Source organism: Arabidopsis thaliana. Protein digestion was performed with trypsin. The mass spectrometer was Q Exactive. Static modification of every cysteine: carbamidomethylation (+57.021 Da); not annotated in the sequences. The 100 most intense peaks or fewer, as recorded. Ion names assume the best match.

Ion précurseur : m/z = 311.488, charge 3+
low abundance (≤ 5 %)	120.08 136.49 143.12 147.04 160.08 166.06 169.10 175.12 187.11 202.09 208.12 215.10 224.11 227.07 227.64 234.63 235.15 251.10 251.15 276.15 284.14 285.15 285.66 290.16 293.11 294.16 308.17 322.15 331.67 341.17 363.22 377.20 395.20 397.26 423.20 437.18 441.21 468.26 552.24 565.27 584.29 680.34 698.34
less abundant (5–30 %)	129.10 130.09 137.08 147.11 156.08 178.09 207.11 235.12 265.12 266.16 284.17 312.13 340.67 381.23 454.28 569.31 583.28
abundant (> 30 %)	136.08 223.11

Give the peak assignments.
y1 at 147.11, y2 at 284.17, y3 at 381.23, y4 at 468.26, y4^2 at 234.63, y5 at 583.28, b2 at 251.10, b5 at 552.24, y1-H2O at 129.10, y1-NH3 at 130.09, y2-H2O at 266.16, y3-H2O at 363.22, y5-H2O at 565.27, a2 at 223.11, internal VD-CO at 187.11, internal VD at 215.10, internal PH at 235.12, internal SPH at 322.15, internal DSPH at 437.18, imm Y at 136.08, imm Y 13C at 137.08, a2 13C at 224.11, y5 13C at 584.29

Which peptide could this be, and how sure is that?
SYVDSPHK
Chance of being right: 99%

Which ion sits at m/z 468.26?
Peak m/z 468.26 -> y4: the last 4 residues (SPHK), charge 1+.